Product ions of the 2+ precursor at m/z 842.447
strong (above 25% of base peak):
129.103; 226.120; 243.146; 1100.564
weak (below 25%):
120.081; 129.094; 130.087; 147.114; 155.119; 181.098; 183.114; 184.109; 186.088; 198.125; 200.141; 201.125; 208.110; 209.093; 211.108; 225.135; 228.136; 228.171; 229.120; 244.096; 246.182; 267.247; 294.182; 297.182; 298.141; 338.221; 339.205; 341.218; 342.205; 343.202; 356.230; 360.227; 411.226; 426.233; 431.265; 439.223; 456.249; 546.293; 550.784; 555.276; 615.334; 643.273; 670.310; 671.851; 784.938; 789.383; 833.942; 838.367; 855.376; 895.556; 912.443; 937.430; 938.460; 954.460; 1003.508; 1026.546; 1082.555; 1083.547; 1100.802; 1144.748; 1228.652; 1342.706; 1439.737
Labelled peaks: 147.114 = y_1 | 246.182 = y_2 | 360.227 = y_3 | 431.265 = y_4 | 546.293 = y_5 | 789.383 = y_7 | 1003.508 = y_9 | 1100.564 = y_10 | 550.784 = y_10++ | 1228.652 = y_11 | 1342.706 = y_12 | 671.851 = y_12++ | 784.938 = y_14++ | 229.120 = b_2 | 342.205 = b_3 | 456.249 = b_4 | 129.103 = y_1-H2O | 130.087 = y_1-NH3 | 228.171 = y_2-H2O | 343.202 = y_3-NH3 | 1082.555 = y_10-H2O | 1083.547 = y_10-NH3 | 211.108 = b_2-H2O | 439.223 = b_4-NH3 | 201.125 = a_2 | 833.942 = prec-NH3++ | 186.088 = internal-AN | 200.141 = internal-IN-CO | 228.136 = internal-IN | 243.146 = internal-NK | 244.096 = internal-NE | 341.218 = internal-IIN | 356.230 = internal-INK | 670.310 = internal-PTINED
Assignment: N(+0.98)IINKPTINEDANVK - 90%
Molecular formula: C72H122N20O26
Calculated mass: 1682.8839 Da
Bonds covered: 12 of 14
Protein: Kinesin-like protein KIF16B (KIF16B, Q96L93)
Species: Homo sapiens
Precursor neutral mass: 1682.879 Da
Order taken from the database: T7-I8, N9-E10

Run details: The sample was sourced from Homo sapiens. The peptides come from proteins digested with trypsin. Fragmentation: HCD.